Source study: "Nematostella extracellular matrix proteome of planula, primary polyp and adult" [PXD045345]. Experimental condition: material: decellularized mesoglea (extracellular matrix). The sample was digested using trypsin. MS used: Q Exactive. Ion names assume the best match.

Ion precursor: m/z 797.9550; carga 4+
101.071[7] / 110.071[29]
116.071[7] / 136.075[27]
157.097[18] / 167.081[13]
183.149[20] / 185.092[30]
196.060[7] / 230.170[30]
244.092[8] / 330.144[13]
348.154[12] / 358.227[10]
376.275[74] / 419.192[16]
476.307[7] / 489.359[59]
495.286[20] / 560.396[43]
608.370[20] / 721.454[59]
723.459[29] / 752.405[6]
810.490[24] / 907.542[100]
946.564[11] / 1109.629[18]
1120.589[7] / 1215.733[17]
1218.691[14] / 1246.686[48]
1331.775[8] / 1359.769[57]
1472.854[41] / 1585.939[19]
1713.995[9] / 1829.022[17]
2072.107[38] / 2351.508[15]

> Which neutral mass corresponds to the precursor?
The m/z less the proton mass (1.00728), all multiplied by 4, is 3187.791 Da.

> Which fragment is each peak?
376.28: y1 +K(tmt) | 489.36: y2 +I | 560.40: y3 +A | 723.46: y4 +Y | 810.49: y5 +S | 907.54: y6 +P | 358.23: b1 +(tmt)-Q | 495.29: b2 +H | 608.37: b3 +L | 721.45: b4 +L | 946.56: b6 +PQ | 1109.63: b7 +Y | 1246.69: b8 +H | 1359.77: b9 +L | 1472.85: b10 +I | 1585.94: b11 +L | 1714.00: b12 +Q | 1829.02: b13 +D | 2072.11: b15 +QD | 1218.69: a8 | 1331.78: a9 | 157.10: int. PS-CO | 167.08: int. PS-H2O | 185.09: int. PS | 244.09: int. QD | 330.14: int. PSY-H2O | 348.15: int. PSY | 419.19: int. PSYA | 752.41: int. PQYHLI | 101.07: imm. Q | 110.07: imm. H | 136.08: imm. Y | 230.17: cleaved tag

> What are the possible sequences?
#1 (tmt)-QHLLPQYHLILQDQDPLPSYAIK(tmt) (0.99)